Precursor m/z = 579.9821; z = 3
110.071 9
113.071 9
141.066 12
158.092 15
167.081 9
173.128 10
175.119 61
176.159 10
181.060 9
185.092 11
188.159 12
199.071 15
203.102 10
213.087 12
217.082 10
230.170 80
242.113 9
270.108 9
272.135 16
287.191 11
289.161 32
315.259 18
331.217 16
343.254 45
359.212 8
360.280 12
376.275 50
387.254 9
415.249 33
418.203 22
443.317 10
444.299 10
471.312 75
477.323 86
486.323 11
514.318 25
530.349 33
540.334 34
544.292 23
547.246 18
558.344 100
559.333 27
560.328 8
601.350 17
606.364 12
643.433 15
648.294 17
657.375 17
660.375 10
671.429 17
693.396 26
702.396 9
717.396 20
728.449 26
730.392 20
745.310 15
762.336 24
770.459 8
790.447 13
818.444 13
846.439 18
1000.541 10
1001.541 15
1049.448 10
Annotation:
477.323 y2
230.170 intact tag
376.275 y1
415.249 b2
514.318 b3
730.392 b5
601.350 b4
287.191 b1
486.323 a3
702.396 a5
387.254 a2
Best candidate: [+229.1629]-GQVSESEDSITK[+229.1629] (good, 90%)
Mods: a TMT 6/10/11-plex tag on the N-terminus and a TMT 6/10/11-plex tag on K12; Elemental formula: C67[13C]8H126N16[15N]2O28; Theoretical neutral mass: 1736.9198 Da; Mass error: +2.7 ppm; Share of listed intensity explained: 25%; Cleavages seen: 7 of 11; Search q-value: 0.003; Protein match: Chromosome-associated kinesin KIF4A (KIF4A, O95239); Observed mass: 1736.924 Da; Residues whose order the peaks leave open: S6-I10

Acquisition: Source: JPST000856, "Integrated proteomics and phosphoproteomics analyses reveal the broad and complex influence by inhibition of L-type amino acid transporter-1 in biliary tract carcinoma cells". Organism(s): Homo sapiens. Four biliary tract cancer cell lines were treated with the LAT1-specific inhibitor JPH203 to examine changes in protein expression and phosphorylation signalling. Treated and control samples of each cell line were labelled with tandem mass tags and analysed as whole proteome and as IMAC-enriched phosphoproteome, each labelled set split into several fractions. Sample details: strain: KKU-100; material: biliary tract cancer cells; extract: whole proteome. The protease used was trypsin. The mass spectrometer was Q Exactive.